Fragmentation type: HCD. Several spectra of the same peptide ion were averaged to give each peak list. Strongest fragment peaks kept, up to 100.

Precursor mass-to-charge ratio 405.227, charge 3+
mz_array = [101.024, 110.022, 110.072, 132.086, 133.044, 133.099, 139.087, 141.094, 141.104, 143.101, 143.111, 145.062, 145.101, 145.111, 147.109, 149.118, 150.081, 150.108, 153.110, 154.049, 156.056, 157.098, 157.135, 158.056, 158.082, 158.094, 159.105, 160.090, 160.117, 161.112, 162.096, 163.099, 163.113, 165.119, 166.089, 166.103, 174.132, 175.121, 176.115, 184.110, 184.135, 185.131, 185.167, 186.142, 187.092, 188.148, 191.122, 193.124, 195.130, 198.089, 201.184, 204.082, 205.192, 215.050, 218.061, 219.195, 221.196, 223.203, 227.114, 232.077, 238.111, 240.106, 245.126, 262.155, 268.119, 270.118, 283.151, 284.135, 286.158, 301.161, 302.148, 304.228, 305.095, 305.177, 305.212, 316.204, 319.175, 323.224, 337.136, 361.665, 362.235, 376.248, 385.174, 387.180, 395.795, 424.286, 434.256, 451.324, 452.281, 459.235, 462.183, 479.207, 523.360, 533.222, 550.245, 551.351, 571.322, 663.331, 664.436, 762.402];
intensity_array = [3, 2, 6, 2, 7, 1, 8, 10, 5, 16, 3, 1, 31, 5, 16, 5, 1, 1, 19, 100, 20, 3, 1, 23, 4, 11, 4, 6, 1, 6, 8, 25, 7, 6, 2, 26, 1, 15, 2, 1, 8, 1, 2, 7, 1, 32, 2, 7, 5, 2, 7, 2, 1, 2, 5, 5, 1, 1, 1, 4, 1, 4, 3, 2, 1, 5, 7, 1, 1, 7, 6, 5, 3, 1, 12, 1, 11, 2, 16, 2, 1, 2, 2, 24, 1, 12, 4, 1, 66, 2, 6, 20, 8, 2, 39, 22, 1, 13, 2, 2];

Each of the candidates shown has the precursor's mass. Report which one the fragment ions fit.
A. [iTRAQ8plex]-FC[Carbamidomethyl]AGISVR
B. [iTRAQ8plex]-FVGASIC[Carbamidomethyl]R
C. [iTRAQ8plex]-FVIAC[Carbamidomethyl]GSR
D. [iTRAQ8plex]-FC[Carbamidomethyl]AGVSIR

C fits best.

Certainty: 0.99
Fragment ions: 452.281 b1 | 550.245 y5 | 551.351 b2 | 479.207 y4 | 175.121 y1 | 663.331 y6 | 305.212 cleaved tag | 424.286 a1 | 158.094 y1-17 | 319.175 y3 | 523.360 a2 | 301.161 y3-18 | 133.044 Imm-C(cam) | 302.148 y3-17 | 462.183 y4-17 | 160.090 y3^2 | 240.106 y4^2 | 245.126 y2-17 | 305.095 int(C[Carbamidomethyl]GS) | 664.436 b3 | 762.402 y7 | 533.222 y5-17 | 262.155 y2